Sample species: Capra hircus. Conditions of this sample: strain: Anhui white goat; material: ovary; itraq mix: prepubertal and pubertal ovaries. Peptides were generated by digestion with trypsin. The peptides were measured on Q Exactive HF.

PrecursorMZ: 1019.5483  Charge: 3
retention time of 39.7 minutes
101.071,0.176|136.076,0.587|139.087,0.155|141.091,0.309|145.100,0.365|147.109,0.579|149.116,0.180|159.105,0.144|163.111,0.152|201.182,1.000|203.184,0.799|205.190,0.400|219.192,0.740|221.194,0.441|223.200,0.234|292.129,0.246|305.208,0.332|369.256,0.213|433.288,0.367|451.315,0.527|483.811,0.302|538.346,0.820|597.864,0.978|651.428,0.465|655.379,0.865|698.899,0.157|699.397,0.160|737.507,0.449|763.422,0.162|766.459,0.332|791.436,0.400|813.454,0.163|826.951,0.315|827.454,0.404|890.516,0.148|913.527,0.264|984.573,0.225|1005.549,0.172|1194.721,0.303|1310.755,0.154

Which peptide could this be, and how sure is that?
1) (itraq8)-K(itraq8)QTIDN(deam)SQGAYQEAFDISK(itraq8)	confident, 99%

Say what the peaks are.
101.071 [imm. Q], 136.076 [imm. Y], 292.129 [int(YQ)], 305.208 [tag ion], 369.256 [b1²⁺], 433.288 [b2²⁺], 451.315 [y1], 483.811 [b3²⁺], 538.346 [y2], 597.864 [b5²⁺], 651.428 [y3], 655.379 [b6²⁺], 698.899 [b7²⁺], 699.397 [b7²⁺ isotope], 737.507 [b1], 766.459 [y4], 791.436 [b9²⁺], 826.951 [b10²⁺], 827.454 [b10²⁺ isotope], 913.527 [y5], 984.573 [y6], 1194.721 [b5]

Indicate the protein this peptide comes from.
14-3-3 protein theta (YWHAQ, A0A452ECX7), residues 139 to 157; number of other genes with the same peptide: 2.